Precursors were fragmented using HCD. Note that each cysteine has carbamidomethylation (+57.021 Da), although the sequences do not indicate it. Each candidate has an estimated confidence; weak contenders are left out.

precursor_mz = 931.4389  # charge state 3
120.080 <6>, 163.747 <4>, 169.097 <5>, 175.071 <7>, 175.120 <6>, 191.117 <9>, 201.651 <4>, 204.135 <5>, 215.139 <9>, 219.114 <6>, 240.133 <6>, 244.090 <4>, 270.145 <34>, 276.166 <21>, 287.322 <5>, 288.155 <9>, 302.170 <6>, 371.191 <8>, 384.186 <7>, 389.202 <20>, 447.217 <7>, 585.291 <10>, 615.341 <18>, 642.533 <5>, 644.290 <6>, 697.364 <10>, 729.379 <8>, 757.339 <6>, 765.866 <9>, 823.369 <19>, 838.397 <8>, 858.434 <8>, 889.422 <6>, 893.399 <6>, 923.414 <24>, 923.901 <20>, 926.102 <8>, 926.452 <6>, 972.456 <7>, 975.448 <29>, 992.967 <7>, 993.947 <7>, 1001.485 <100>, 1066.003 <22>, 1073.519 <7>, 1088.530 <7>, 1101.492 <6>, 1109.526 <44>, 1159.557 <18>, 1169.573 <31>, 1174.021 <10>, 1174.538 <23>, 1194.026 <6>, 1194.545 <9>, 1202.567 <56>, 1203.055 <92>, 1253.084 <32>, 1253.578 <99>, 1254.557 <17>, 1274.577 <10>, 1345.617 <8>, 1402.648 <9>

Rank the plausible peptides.
SSLTGESEPQTRSPDFTNENPLETR
Estimated probability: 0.99

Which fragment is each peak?
175.12 y1 +R | 276.17 y2 +T | 615.34 y5 +PLE | 729.38 y6 +N | 858.43 y7 +E | 972.46 y8 +N | 1073.52 y9 +T | 838.40 y14²⁺ | 1001.49 y17²⁺ +PQT | 1066.00 y18²⁺ +E | 1109.53 y19²⁺ +S | 1174.02 y20²⁺ +E | 1202.57 y21²⁺ +G | 1253.08 y22²⁺ +T | 175.07 b2 +SS | 288.16 b3 +L | 389.20 b4 +T | 1194.55 b22²⁺ | 992.97 y17-NH3²⁺ | 1194.03 y21-NH3²⁺ | 270.15 b3-H2O | 371.19 b4-H2O | 644.29 b7-H2O | 215.14 int. LT | 244.09 int. NE | 302.17 int. SLT | 120.08 imm F